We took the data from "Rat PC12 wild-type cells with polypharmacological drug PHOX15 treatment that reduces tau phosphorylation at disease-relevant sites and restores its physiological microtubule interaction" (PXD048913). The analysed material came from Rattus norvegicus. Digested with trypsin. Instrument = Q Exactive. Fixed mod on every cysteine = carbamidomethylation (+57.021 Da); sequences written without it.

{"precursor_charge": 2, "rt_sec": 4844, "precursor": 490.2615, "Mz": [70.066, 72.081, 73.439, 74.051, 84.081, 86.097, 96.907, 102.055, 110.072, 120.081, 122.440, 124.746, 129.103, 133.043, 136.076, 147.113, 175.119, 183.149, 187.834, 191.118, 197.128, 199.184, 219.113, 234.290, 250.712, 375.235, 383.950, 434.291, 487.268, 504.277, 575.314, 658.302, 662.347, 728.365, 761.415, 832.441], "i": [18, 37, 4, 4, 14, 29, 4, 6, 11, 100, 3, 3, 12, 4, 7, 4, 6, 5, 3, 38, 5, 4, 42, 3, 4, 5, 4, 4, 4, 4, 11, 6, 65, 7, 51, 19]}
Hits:
#1 FAVSAESLR | 90%
Modified residues: none
Elemental formula: C43H70N12O14
Precursor mass error: -5.1 ppm
Backbone bonds with an ion: 6 of 8
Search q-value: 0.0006
Observed mass: 978.508 Da
Peak labels: imm. V at 72.081 | imm. L/I at 86.097 | imm. E at 102.055 | imm. F at 120.081 | y_1 at 175.119 | a_2 at 191.118 | b_2 at 219.113 | y_3 at 375.235 | y_4 at 504.277 | y_5 at 575.314 | y_6 at 662.347 | y_7 at 761.415